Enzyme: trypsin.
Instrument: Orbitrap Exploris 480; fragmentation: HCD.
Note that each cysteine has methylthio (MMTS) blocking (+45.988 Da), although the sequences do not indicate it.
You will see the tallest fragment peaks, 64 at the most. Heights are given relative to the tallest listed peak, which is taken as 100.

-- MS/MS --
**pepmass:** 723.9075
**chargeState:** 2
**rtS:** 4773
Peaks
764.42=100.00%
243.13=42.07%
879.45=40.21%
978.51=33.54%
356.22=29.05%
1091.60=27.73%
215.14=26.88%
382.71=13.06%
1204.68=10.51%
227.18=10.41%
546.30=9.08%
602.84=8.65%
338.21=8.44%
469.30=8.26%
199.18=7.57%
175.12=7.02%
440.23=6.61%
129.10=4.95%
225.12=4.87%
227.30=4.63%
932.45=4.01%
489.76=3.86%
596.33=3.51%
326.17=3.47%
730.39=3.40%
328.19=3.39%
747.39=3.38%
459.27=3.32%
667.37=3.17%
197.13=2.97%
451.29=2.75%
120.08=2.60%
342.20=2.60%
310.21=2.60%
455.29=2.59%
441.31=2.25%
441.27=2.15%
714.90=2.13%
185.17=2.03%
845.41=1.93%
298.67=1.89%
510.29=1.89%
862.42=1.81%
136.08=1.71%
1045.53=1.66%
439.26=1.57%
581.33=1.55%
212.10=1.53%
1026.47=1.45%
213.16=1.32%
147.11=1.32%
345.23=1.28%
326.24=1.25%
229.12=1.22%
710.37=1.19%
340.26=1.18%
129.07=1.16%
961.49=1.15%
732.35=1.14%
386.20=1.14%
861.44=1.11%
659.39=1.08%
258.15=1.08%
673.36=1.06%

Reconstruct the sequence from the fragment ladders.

At charge 2+, a precursor m/z of 723.9075 gives a neutral mass of 1445.800 Da.

Take water plus a proton (19.018) as the start and read the y series from the C-terminus:
y1 175.12: +156.10 = R
y3 345.23: +170.11 = a gap that may be A + V, or G + L/I (this step gives no order)
y4 459.27: +114.04 = N
y5 596.33: +137.06 = H
y6 667.37: +71.04 = A
y7 764.42: +97.05 = P
y8 879.45: +115.03 = D
y9 978.51: +99.06 = V
y10 1091.60: +113.09 = L/I
y11 1204.68: +113.08 = L/I
Mass difference, last y ion to MH+: 242.13 = a gap that may be E + L/I, or K + N (this step gives no order)

Beginning at a proton (1.007), read the b ions from the N-terminus:
b2 243.13: +242.12 = a gap that may be E + L/I, or K + N (this step gives no order)
b3 356.22: +113.09 = L/I
b4 469.30: +113.08 = L/I

These singly charged ions give only part of the sequence: <gap 242.12>LLVDPAHN<gap 170.11>R. Any L could be I.

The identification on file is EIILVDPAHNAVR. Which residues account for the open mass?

Gap 242.12 -> EI (242.127)
Gap 170.11 -> AV (170.106)
The whole peptide comes to 1445.799 Da, against 1445.800 measured.

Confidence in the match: confident
Marked peaks: 764.42 y7; 243.13 b2; 879.45 y8; 978.51 y9; 356.22 b3; 1091.60 y10; 215.14 a2; 382.71 y7^2; 1204.68 y11; 227.18 int(II); 546.30 y10^2; 602.84 y11^2; 338.21 b3-H2O; 469.30 b4; 199.18 int(II-CO); 175.12 y1; 440.23 y8^2; 225.12 b2-H2O; 489.76 y9^2; 596.33 y5; 328.19 int(LVD); 747.39 y7-NH3; 459.27 y4; 667.37 y6; 451.29 b4-H2O; 441.31 a4; 441.27 int(ILVD); 714.90 precursor-H2O^2; 185.17 int(LV-CO); 862.42 y8-NH3; 213.16 int(LV); 345.23 y3; 326.24 int(ILV); 340.26 int(IIL); 961.49 y9-NH3; 861.44 y8-H2O; 659.39 y12^2